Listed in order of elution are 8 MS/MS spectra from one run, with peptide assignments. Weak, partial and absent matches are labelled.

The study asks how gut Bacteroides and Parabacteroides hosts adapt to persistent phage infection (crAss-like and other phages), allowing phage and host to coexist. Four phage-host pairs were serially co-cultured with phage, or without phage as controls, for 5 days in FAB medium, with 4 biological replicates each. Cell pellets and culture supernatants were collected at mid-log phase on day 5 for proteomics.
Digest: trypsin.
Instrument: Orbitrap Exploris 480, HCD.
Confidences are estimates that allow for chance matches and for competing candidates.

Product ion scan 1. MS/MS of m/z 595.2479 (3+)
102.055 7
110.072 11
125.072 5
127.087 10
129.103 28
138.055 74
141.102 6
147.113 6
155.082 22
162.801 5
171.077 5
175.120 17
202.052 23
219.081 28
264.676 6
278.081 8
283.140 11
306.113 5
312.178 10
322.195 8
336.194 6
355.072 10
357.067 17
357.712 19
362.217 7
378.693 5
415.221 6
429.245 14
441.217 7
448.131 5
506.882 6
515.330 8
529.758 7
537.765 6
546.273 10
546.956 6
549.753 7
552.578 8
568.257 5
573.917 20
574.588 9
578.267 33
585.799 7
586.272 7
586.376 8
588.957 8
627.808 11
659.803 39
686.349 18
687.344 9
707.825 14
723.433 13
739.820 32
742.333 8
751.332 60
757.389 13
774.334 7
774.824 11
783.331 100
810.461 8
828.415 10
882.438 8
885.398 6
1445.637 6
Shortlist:
1) AM(ox)SC(cam)YGGRPAM(ox)EEHR - confident
Labelled peaks:
102.055 7 E immonium
110.072 11 H immonium
125.072 5 unknown
127.087 10 unknown
129.103 28 unknown
138.055 74 unknown
141.102 6 unknown
147.113 6 unknown
155.082 22 b2-CH4SO
162.801 5 unknown
171.077 5 unknown
175.120 17 y1
202.052 23 unknown
219.081 28 b2
264.676 6 unknown
278.081 8 unknown
283.140 11 unknown
306.113 5 b3
312.178 10 y2
322.195 8 unknown
336.194 6 unknown
355.072 10 unknown
357.067 17 unknown
357.712 19 unknown
362.217 7 unknown
378.693 5 unknown
415.221 6 unknown
429.245 14 unknown
441.217 7 y3
448.131 5 b4-H2O
506.882 6 unknown
515.330 8 unknown
529.758 7 unknown
537.765 6 unknown
546.273 10 y10-CH4SO++
546.956 6 unknown
549.753 7 y9++
552.578 8 unknown
568.257 5 unknown
573.917 20 parent-CH4SO+++
574.588 9 unknown
578.267 33 y10++
585.799 7 unknown
586.272 7 unknown
586.376 8 unknown
588.957 8 unknown
627.808 11 y11-CH4SO++
659.803 39 y11++
686.349 18 unknown
687.344 9 unknown
707.825 14 y12-CH4SO++
723.433 13 unknown
739.820 32 y12++
742.333 8 unknown
751.332 60 y13-CH4SO++
757.389 13 unknown
774.334 7 y13-H2O++
774.824 11 y13-NH3++
783.331 100 y13++
810.461 8 unknown
828.415 10 unknown
882.438 8 unknown
885.398 6 y7
1445.637 6 unknown

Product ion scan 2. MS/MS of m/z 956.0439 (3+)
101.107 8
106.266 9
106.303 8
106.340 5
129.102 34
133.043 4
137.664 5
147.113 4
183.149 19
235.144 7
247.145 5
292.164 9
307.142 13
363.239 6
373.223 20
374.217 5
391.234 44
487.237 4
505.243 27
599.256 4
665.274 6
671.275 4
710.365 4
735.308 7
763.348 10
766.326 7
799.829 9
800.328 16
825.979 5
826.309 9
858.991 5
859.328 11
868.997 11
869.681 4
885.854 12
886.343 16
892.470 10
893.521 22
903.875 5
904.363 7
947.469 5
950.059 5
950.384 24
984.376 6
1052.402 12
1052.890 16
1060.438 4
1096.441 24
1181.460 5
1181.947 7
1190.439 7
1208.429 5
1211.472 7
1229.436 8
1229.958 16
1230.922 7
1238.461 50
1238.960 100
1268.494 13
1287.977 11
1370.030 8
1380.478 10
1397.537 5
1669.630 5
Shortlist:
1) KYVPC(cam)DHC(cam)HGSGAEGDGGSETC(cam)PTC(cam)K - confident
Labelled peaks:
101.107 8 a1
106.266 9 unknown
106.303 8 unknown
106.340 5 unknown
129.102 34 y1-H2O
133.043 4 C(cam) immonium
137.664 5 unknown
147.113 4 y1
183.149 19 unknown
235.144 7 unknown
247.145 5 unknown
292.164 9 b2
307.142 13 y2
363.239 6 a3
373.223 20 b3-H2O
374.217 5 unknown
391.234 44 b3
487.237 4 y4-H2O
505.243 27 y4
599.256 4 b9++
665.274 6 y5
671.275 4 b11++
710.365 4 unknown
735.308 7 b13++
763.348 10 b6
766.326 7 y6
799.829 9 b14++
800.328 16 b14++ M+1
825.979 5 y23+++
826.309 9 y17-H2O++
858.991 5 y24+++
859.328 11 y24+++ M+1
868.997 11 unknown
869.681 4 unknown
885.854 12 b16++
886.343 16 unknown
892.470 10 unknown
893.521 22 unknown
903.875 5 unknown
904.363 7 unknown
947.469 5 unknown
950.059 5 parent-H2O+++
950.384 24 parent-NH3+++
984.376 6 unknown
1052.402 12 y20++
1052.890 16 unknown
1060.438 4 b8
1096.441 24 y10
1181.460 5 b22++
1181.947 7 unknown
1190.439 7 unknown
1208.429 5 unknown
1211.472 7 y11
1229.436 8 y23-H2O++
1229.958 16 b23++
1230.922 7 unknown
1238.461 50 y23++
1238.960 100 y23++ M+1
1268.494 13 y12
1287.977 11 y24++
1370.030 8 unknown
1380.478 10 unknown
1397.537 5 y13
1669.630 5 y17

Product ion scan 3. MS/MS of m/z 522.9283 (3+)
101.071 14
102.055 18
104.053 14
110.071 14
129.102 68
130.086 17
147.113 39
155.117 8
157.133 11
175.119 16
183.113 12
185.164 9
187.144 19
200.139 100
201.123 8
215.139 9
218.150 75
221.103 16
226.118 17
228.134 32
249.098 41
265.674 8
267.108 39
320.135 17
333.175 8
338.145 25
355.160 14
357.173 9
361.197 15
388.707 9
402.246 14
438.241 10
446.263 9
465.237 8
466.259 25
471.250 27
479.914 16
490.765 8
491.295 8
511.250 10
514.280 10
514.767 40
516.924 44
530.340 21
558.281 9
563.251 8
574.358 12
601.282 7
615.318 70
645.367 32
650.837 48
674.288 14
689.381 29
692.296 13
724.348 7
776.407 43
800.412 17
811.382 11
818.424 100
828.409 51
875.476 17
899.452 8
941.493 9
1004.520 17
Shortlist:
1) EHAPQEVMDKVQR - confident
Labelled peaks:
101.071 14 Q immonium
102.055 18 a1
104.053 14 M immonium
110.071 14 H immonium
129.102 68 unknown
130.086 17 unknown
147.113 39 unknown
155.117 8 unknown
157.133 11 unknown
175.119 16 y1
183.113 12 unknown
185.164 9 unknown
187.144 19 unknown
200.139 100 unknown
201.123 8 unknown
215.139 9 unknown
218.150 75 unknown
221.103 16 unknown
226.118 17 unknown
228.134 32 unknown
249.098 41 b2-H2O
265.674 8 y4++
267.108 39 b2
320.135 17 b3-H2O
333.175 8 unknown
338.145 25 b3
355.160 14 int(PQE)
357.173 9 unknown
361.197 15 unknown
388.707 9 y6++
402.246 14 y3
438.241 10 y7++
446.263 9 unknown
465.237 8 unknown
466.259 25 unknown
471.250 27 unknown
479.914 16 y12+++
490.765 8 unknown
491.295 8 unknown
511.250 10 unknown
514.280 10 unknown
514.767 40 unknown
516.924 44 parent-H2O+++
530.340 21 y4
558.281 9 y9-NH3++
563.251 8 b5
574.358 12 unknown
601.282 7 unknown
615.318 70 y10++
645.367 32 y5
650.837 48 y11++
674.288 14 b6-H2O
689.381 29 unknown
692.296 13 b6
724.348 7 unknown
776.407 43 y6
800.412 17 unknown
811.382 11 unknown
818.424 100 unknown
828.409 51 unknown
875.476 17 y7
899.452 8 unknown
941.493 9 unknown
1004.520 17 y8
Probable second peptide in the scan: NLEDKLDAK (2+), giving y1 147.113, y2 218.150, b2 228.134, y3 333.175, y4 446.263, y5 574.358, y6 689.381, y7 818.424, b7 828.409

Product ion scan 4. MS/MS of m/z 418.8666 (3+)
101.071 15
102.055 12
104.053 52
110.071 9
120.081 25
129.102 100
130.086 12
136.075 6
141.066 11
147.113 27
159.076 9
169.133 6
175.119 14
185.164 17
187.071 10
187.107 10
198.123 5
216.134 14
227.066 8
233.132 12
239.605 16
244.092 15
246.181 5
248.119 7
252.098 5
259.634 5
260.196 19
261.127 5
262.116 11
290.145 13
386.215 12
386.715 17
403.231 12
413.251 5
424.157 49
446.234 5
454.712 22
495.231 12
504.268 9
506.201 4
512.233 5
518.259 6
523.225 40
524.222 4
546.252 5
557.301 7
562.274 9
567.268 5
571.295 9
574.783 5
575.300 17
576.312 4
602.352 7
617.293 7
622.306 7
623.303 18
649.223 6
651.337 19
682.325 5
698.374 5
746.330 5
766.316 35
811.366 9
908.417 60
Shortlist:
1) MSKPEC(cam)DFIK - confident
Labelled peaks:
101.071 15 unknown
102.055 12 E immonium
104.053 52 M immonium
110.071 9 unknown
120.081 25 F immonium
129.102 100 y1-H2O
130.086 12 y1-NH3
136.075 6 unknown
141.066 11 unknown
147.113 27 y1
159.076 9 unknown
169.133 6 unknown
175.119 14 unknown
185.164 17 unknown
187.071 10 unknown
187.107 10 unknown
198.123 5 unknown
216.134 14 unknown
227.066 8 unknown
233.132 12 unknown
239.605 16 unknown
244.092 15 unknown
246.181 5 unknown
248.119 7 unknown
252.098 5 unknown
259.634 5 unknown
260.196 19 y2
261.127 5 unknown
262.116 11 unknown
290.145 13 unknown
386.215 12 unknown
386.715 17 unknown
403.231 12 unknown
413.251 5 unknown
424.157 49 unknown
446.234 5 unknown
454.712 22 y7++
495.231 12 unknown
504.268 9 unknown
506.201 4 unknown
512.233 5 unknown
518.259 6 unknown
523.225 40 unknown
524.222 4 unknown
546.252 5 unknown
557.301 7 unknown
562.274 9 y9++
567.268 5 unknown
571.295 9 unknown
574.783 5 unknown
575.300 17 unknown
576.312 4 unknown
602.352 7 unknown
617.293 7 unknown
622.306 7 unknown
623.303 18 unknown
649.223 6 int(PEC(cam)DF)
651.337 19 unknown
682.325 5 y5
698.374 5 unknown
746.330 5 unknown
766.316 35 unknown
811.366 9 y6
908.417 60 y7

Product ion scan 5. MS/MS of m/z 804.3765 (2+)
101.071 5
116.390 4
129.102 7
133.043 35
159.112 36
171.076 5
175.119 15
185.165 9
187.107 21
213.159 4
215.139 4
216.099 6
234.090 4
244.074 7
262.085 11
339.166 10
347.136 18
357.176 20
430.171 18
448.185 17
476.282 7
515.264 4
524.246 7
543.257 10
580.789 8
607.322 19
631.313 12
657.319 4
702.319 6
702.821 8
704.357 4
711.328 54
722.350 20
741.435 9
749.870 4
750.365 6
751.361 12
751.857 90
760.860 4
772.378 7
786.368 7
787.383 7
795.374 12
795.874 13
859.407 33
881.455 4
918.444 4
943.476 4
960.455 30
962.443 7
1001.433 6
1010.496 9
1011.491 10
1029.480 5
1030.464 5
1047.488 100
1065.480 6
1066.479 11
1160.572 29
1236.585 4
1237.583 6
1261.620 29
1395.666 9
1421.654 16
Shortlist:
1) SVC(cam)TISTHDMSTLR - confident
Labelled peaks:
101.071 5 unknown
116.390 4 unknown
129.102 7 unknown
133.043 35 C(cam) immonium
159.112 36 a2
171.076 5 unknown
175.119 15 y1
185.165 9 unknown
187.107 21 b2
213.159 4 unknown
215.139 4 int(TI)
216.099 6 unknown
234.090 4 int(C(cam)T-CO)
244.074 7 int(C(cam)T-H2O)
262.085 11 int(C(cam)T)
339.166 10 unknown
347.136 18 b3
357.176 20 unknown
430.171 18 b4-H2O
448.185 17 b4
476.282 7 y4
515.264 4 unknown
524.246 7 y9++
543.257 10 b5-H2O
580.789 8 y10++
607.322 19 y5
631.313 12 y11++
657.319 4 unknown
702.319 6 y12-H2O++
702.821 8 y12-NH3++
704.357 4 unknown
711.328 54 y12++
722.350 20 y6
741.435 9 unknown
749.870 4 unknown
750.365 6 unknown
751.361 12 unknown
751.857 90 y13-H2O++
760.860 4 y13++
772.378 7 unknown
786.368 7 unknown
787.383 7 unknown
795.374 12 parent-H2O++
795.874 13 parent-H2O++ M+1
859.407 33 y7
881.455 4 unknown
918.444 4 unknown
943.476 4 unknown
960.455 30 y8
962.443 7 unknown
1001.433 6 b9
1010.496 9 unknown
1011.491 10 unknown
1029.480 5 y9-H2O
1030.464 5 y9-NH3
1047.488 100 y9
1065.480 6 unknown
1066.479 11 unknown
1160.572 29 y10
1236.585 4 unknown
1237.583 6 unknown
1261.620 29 y11
1395.666 9 unknown
1421.654 16 y12

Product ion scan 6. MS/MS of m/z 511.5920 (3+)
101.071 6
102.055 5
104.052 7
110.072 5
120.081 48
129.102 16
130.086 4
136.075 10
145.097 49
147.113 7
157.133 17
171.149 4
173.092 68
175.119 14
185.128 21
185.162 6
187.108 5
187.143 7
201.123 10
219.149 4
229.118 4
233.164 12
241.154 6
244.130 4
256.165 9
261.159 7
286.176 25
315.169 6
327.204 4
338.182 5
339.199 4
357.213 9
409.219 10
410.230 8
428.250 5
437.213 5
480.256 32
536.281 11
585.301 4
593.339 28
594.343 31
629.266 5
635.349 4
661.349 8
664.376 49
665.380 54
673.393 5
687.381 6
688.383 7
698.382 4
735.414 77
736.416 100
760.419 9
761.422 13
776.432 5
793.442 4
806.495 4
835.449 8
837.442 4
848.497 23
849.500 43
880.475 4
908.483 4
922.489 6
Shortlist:
1) FNYEVEFVKETK - tentative
Labelled peaks:
101.071 6 unknown
102.055 5 E immonium
104.052 7 unknown
110.072 5 unknown
120.081 48 F immonium
129.102 16 y1-H2O
130.086 4 y1-NH3
136.075 10 Y immonium
145.097 49 unknown
147.113 7 y1
157.133 17 unknown
171.149 4 unknown
173.092 68 unknown
175.119 14 unknown
185.128 21 unknown
185.162 6 unknown
187.108 5 unknown
187.143 7 unknown
201.123 10 unknown
219.149 4 unknown
229.118 4 unknown
233.164 12 unknown
241.154 6 unknown
244.130 4 unknown
256.165 9 unknown
261.159 7 unknown
286.176 25 unknown
315.169 6 unknown
327.204 4 unknown
338.182 5 unknown
339.199 4 unknown
357.213 9 unknown
409.219 10 unknown
410.230 8 unknown
428.250 5 unknown
437.213 5 unknown
480.256 32 unknown
536.281 11 unknown
585.301 4 unknown
593.339 28 unknown
594.343 31 unknown
629.266 5 unknown
635.349 4 unknown
661.349 8 unknown
664.376 49 unknown
665.380 54 unknown
673.393 5 unknown
687.381 6 unknown
688.383 7 unknown
698.382 4 unknown
735.414 77 unknown
736.416 100 unknown
760.419 9 unknown
761.422 13 unknown
776.432 5 unknown
793.442 4 unknown
806.495 4 unknown
835.449 8 unknown
837.442 4 unknown
848.497 23 unknown
849.500 43 unknown
880.475 4 y7
908.483 4 unknown
922.489 6 unknown
Probable second peptide in the scan: TAIAALAAYR (2+), giving b2 173.092, y1 175.119, b3 286.176, y2 338.182, b4 357.213, y3 409.219, b5 428.250, y4 480.256, y5 593.339, y6 664.376, y7 735.414, y8 848.497

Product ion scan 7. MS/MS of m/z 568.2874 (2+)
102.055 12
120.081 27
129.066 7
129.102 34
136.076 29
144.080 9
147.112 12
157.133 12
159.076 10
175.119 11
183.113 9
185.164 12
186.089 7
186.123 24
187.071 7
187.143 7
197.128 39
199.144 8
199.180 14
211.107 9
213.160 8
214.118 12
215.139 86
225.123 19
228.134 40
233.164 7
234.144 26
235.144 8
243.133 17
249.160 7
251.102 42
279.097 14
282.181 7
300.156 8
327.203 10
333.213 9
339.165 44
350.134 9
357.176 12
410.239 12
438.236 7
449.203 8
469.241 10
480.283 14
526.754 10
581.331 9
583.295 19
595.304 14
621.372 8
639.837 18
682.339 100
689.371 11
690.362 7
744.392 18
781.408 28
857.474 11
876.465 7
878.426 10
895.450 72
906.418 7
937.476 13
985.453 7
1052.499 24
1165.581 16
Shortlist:
1) DYIYYGITK - fairly confident
Labelled peaks:
102.055 12 unknown
120.081 27 unknown
129.066 7 unknown
129.102 34 y1-H2O
136.076 29 Y immonium
144.080 9 unknown
147.112 12 y1
157.133 12 unknown
159.076 10 unknown
175.119 11 unknown
183.113 9 unknown
185.164 12 unknown
186.089 7 unknown
186.123 24 unknown
187.071 7 unknown
187.143 7 unknown
197.128 39 unknown
199.144 8 unknown
199.180 14 unknown
211.107 9 unknown
213.160 8 unknown
214.118 12 unknown
215.139 86 unknown
225.123 19 unknown
228.134 40 unknown
233.164 7 unknown
234.144 26 unknown
235.144 8 unknown
243.133 17 unknown
249.160 7 unknown
251.102 42 a2
279.097 14 b2
282.181 7 unknown
300.156 8 unknown
327.203 10 unknown
333.213 9 unknown
339.165 44 unknown
350.134 9 unknown
357.176 12 unknown
410.239 12 unknown
438.236 7 unknown
449.203 8 unknown
469.241 10 unknown
480.283 14 unknown
526.754 10 unknown
581.331 9 y5
583.295 19 unknown
595.304 14 unknown
621.372 8 unknown
639.837 18 unknown
682.339 100 unknown
689.371 11 unknown
690.362 7 unknown
744.392 18 y6
781.408 28 unknown
857.474 11 y7
876.465 7 unknown
878.426 10 unknown
895.450 72 unknown
906.418 7 unknown
937.476 13 unknown
985.453 7 unknown
1052.499 24 unknown
1165.581 16 unknown
Probable second peptide in the scan: LNVVILDFDDEKKR (3+), giving y1 175.119, b2 228.134, b3 327.203, y7 937.476, y8 1052.499, y9 1165.581

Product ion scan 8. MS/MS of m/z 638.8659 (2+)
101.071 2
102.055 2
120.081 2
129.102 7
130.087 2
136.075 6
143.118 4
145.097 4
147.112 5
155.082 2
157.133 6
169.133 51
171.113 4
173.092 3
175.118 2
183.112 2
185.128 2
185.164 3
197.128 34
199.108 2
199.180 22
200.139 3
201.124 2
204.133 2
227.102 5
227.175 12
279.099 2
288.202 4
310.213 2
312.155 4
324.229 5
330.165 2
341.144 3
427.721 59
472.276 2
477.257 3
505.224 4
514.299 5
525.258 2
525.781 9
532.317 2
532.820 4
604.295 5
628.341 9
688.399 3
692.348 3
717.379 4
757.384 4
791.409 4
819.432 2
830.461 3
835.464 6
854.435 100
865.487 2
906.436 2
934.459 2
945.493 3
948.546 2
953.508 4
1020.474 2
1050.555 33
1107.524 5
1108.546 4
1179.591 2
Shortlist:
1) LLPVPENPELR - confident
Labelled peaks:
101.071 2 unknown
102.055 2 E immonium
120.081 2 unknown
129.102 7 unknown
130.087 2 unknown
136.075 6 unknown
143.118 4 unknown
145.097 4 unknown
147.112 5 unknown
155.082 2 unknown
157.133 6 unknown
169.133 51 int(PV-CO)
171.113 4 unknown
173.092 3 unknown
175.118 2 y1
183.112 2 unknown
185.128 2 unknown
185.164 3 unknown
197.128 34 int(PV)
199.108 2 int(PE-CO)
199.180 22 a2
200.139 3 unknown
201.124 2 unknown
204.133 2 unknown
227.102 5 int(PE)
227.175 12 b2
279.099 2 unknown
288.202 4 y2
310.213 2 int(LPV)
312.155 4 unknown
324.229 5 b3
330.165 2 unknown
341.144 3 int(PEN)
427.721 59 y7++
472.276 2 unknown
477.257 3 y8++
505.224 4 unknown
514.299 5 y4
525.258 2 unknown
525.781 9 y9++
532.317 2 unknown
532.820 4 unknown
604.295 5 unknown
628.341 9 y5
688.399 3 unknown
692.348 3 unknown
717.379 4 unknown
757.384 4 y6
791.409 4 unknown
819.432 2 unknown
830.461 3 unknown
835.464 6 unknown
854.435 100 y7
865.487 2 unknown
906.436 2 unknown
934.459 2 unknown
945.493 3 unknown
948.546 2 unknown
953.508 4 y8
1020.474 2 unknown
1050.555 33 y9
1107.524 5 unknown
1108.546 4 unknown
1179.591 2 unknown
Probable second peptide in the scan: LSELFATQQLK (2+), giving y1 147.112, b2 201.124, b3 330.165, y6 688.399, y7 835.464, y8 948.546